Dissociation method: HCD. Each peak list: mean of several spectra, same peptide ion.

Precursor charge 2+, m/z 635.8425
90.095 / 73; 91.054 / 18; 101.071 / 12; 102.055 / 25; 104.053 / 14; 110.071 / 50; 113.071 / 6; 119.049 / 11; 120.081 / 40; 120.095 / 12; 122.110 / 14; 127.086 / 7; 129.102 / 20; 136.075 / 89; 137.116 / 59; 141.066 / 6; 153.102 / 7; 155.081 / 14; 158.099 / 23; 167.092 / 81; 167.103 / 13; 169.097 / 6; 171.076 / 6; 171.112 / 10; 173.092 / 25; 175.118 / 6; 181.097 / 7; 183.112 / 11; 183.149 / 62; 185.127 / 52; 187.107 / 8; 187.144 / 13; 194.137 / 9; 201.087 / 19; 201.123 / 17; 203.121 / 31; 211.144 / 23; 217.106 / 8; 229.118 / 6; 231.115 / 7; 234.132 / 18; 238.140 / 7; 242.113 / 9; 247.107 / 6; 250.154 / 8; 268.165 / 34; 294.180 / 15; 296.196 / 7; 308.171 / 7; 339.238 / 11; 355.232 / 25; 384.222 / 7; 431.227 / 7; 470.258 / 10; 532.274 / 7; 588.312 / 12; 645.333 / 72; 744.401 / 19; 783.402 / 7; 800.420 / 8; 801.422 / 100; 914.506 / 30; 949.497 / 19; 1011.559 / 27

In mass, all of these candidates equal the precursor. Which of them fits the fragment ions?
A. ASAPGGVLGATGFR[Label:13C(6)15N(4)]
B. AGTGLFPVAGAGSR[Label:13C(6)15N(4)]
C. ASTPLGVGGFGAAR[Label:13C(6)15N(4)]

ASTPLGVGGFGAAR[Label:13C(6)15N(4)], candidate C. Matched b and y ions per candidate: 1 for A, 1 for B and 9 for C.

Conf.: 0.99
Annotated peaks: 120.081 is immonium F, 141.066 is b2-H2O, 185.127 is y1, 242.113 is b3-H2O, 268.165 is int(PLG), 384.222 is y4, 470.258 is b5, 588.312 is y6, 645.333 is y7, 744.401 is y8, 801.422 is y9, 914.506 is y10, 1011.559 is y11